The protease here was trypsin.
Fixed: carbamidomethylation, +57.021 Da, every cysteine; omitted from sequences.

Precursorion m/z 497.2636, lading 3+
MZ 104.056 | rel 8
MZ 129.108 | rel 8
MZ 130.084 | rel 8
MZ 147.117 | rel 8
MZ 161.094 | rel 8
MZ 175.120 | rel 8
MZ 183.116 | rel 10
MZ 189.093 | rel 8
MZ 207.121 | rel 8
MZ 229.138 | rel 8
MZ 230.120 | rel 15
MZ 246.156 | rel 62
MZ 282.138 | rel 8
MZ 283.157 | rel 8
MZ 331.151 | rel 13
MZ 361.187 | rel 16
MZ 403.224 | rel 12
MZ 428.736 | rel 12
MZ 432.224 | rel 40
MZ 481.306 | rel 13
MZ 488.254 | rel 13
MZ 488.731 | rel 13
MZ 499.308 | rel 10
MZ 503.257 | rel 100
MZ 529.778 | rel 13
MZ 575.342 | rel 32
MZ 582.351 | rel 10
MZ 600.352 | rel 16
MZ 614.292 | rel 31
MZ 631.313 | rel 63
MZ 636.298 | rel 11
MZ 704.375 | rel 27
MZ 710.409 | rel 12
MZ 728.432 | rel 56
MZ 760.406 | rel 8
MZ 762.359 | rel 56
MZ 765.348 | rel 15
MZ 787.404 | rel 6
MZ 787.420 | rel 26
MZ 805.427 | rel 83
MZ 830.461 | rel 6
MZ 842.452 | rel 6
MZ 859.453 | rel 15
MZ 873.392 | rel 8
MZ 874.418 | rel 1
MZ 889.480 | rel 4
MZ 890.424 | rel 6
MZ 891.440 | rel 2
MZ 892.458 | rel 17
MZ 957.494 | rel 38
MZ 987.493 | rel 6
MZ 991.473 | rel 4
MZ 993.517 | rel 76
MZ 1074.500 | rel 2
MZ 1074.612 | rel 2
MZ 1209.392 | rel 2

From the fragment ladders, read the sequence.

The neutral mass of the precursor (m/z 497.2636, 3+) is 1488.769 Da.

y series (read from the C-terminus; start 19.018, water plus a proton):
y1 175.120: +156.102 = R
y2 246.156: +71.036 = A
y3 361.187: +115.031 = D
y4 432.224: +71.037 = A
y5 503.257: +71.033 = A
y6 631.313: +128.056 = Q
y7 762.359: +131.046 = M
y8 890.424: +128.065 = Q
y9 991.473: +101.049 = T
End of the y ladder to MH+: 498.30 = a stretch of undetermined residues

b fragments, read from the N-terminus, starting with one proton (1.007):
b(n) 499.308: +498.301 = a stretch of undetermined residues
b(n) 600.352: +101.044 = T
b(n) 859.453: +259.101 = possibly C(+57.02) + V, or M + Q (order not shown)
b(n) 987.493: +128.040 = Q

Combined: [498.301 Da]TQMQAADAR. These steps give only the mass of each gap.

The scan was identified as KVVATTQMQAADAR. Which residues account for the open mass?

498.301: KVVAT, 498.317 by calculation
Whole peptide: calculated 1488.772 Da, measured 1488.769.

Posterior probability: 99%
Peak identities: 175.120 y1 | 229.138 y2-NH3 | 246.156 y2 | 361.187 y3 | 432.224 y4 | 481.306 b5-H2O | 499.308 b5 | 503.257 y5 | 529.778 b10 2+ | 582.351 b6-H2O | 600.352 b6 | 614.292 y6-NH3 | 631.313 y6 | 710.409 b7-H2O | 728.432 b7 | 762.359 y7 | 842.452 b8-NH3 | 859.453 b8 | 873.392 y8-NH3 | 890.424 y8 | 891.440 y8 isotope | 987.493 b9 | 991.473 y9 | 1074.500 y10-H2O
Further peaks fit a co-eluting peptide: TSTESEVLK (2+), giving 575.342 y5 | 704.375 y6 | 805.427 y7 | 892.458 y8